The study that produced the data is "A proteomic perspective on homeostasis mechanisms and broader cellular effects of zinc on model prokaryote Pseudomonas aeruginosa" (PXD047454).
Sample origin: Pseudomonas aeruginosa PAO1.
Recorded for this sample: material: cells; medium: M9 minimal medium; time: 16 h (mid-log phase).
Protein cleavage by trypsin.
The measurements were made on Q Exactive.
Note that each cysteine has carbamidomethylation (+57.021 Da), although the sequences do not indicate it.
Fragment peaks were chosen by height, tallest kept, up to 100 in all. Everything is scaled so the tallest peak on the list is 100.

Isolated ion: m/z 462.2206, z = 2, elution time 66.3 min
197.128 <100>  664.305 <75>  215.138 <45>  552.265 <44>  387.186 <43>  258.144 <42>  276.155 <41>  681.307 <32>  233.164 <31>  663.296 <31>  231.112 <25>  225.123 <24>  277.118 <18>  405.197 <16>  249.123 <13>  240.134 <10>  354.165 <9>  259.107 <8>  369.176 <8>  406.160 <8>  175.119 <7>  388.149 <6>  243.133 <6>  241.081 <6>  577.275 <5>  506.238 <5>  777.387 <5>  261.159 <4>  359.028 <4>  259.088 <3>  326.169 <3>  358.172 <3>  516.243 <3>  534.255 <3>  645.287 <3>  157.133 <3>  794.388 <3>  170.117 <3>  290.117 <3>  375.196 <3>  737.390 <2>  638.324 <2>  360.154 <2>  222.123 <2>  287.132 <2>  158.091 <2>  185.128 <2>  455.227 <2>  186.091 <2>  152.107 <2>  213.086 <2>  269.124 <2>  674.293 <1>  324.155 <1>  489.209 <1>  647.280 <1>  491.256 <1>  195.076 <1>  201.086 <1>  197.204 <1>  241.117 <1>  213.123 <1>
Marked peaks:
215.138 a2
552.265 y4
387.186 y3-H2O
258.144 y2-H2O
276.155 y2
681.307 y5
663.296 y5-H2O
225.123 b2-H2O
277.118 internal EF
405.197 y3
249.123 internal EF-CO
354.165 b3-H2O
259.107 internal EF-H2O
406.160 internal EFE
388.149 internal EFE-H2O
243.133 b2
534.255 y4-H2O
794.388 y6
Likeliest peptide: ELEFEEK
Assignment confidence: very high
Alternative assignments: n/a
Mods: none | Elemental formula: C41H62N8O16 | Calculated mass: 922.4284 Da | Precursor mass error: -1.9 ppm | From protein: MvaT (mvaT, Q9HW86) | Location: 33-39 | Species: Pseudomonas aeruginosa